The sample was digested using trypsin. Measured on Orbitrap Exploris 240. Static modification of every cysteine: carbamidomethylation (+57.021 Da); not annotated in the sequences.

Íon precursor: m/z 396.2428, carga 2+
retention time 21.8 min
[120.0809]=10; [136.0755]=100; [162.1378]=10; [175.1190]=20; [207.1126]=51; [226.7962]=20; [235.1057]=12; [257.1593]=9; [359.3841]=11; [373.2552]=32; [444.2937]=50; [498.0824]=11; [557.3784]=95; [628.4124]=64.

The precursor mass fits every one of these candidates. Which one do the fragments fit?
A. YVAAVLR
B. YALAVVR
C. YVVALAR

B - YALAVVR. Matched b and y ions: 2 for A, 6 for B and 2 for C.

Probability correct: 99%
Ions assigned: 136.0755 = imm Y, 175.1190 = y1, 207.1126 = a2, 235.1057 = b2, 257.1593 = y2-17, 373.2552 = y3, 444.2937 = y4, 557.3784 = y5, 628.4124 = y6